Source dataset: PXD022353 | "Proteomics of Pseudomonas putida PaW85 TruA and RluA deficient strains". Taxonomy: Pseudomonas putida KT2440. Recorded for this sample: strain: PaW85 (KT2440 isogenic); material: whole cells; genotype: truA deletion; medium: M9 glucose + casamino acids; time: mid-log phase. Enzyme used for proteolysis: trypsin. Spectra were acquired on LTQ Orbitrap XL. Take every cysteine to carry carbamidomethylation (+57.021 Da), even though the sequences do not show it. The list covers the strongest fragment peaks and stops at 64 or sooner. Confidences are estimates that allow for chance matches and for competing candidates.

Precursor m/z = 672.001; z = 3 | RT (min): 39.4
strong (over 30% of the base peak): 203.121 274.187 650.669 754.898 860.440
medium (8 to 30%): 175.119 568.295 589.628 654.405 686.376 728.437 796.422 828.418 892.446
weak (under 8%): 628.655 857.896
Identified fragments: 175.119 (y1), 203.121 (a2), 274.187 (y2), 650.669 (p-CH4SO+++), 686.376 (y11++), 754.898 (y12++), 796.422 (y13-CH4SO++), 828.418 (y13++), 892.446 (y14++)
Rank 1: MVQM[Oxidation]HANQREEIKEVR (fairly high)
Calculated monoisotopic mass: 2012.9884 Da | Backbone bonds with an ion: 6 of 15 | Protein: Elongation factor G 1 (fusA, Q88QN8) | Protein's organism: Pseudomonas putida